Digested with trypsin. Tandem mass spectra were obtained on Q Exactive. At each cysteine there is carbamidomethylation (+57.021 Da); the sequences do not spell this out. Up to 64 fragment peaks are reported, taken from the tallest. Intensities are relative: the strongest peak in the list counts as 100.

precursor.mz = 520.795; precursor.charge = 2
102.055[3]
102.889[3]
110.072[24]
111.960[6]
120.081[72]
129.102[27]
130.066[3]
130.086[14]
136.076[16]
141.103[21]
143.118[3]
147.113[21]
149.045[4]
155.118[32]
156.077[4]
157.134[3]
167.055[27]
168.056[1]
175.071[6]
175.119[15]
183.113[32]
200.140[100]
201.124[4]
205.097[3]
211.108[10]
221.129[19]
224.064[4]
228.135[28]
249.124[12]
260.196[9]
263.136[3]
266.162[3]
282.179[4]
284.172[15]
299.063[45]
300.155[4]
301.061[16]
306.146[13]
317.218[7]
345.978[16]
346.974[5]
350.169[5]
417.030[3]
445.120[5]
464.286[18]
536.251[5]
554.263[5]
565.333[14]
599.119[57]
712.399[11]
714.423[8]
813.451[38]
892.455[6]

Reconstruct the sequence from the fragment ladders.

Precursor neutral mass is 1039.575 Da (m/z 520.795, charge state 2+).

y ladder, starting at 19.018 for water plus a proton, read from the C-terminus:
y1 147.113: +128.095 = K
y2 260.196: +113.083 = L/I
y3 317.218: +57.022 = G
y4 464.286: +147.068 = F
y5 565.333: +101.047 = T
y6 712.399: +147.066 = F
y7 813.451: +101.052 = T
The gap from the last y ion to the whole peptide (MH+) is 227.13, which corresponds to a gap that may be A + R, or L/I + N, or Q + V (this step gives no order)

Putting the steps together: [227.13 Da]TFTFGLK. This is not a full sequence. L is written for L/I.

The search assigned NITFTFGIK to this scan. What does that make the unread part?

The gap of 227.13 is NI, calculated 227.127.
Whole peptide: calculated 1039.570 Da, measured 1039.575.

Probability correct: 0.99
Marked peaks: 120.081 immonium F, 129.102 y(1)-18, 130.086 y(1)-17, 147.113 y(1), 200.140 a(2), 205.097 int(FG), 211.108 b(2)-17, 221.129 int(TF-28), 228.135 b(2), 249.124 int(TF), 260.196 y(2), 306.146 int(TFG), 317.218 y(3), 350.169 int(TFT), 464.286 y(4), 565.333 y(5), 712.399 y(6), 813.451 y(7)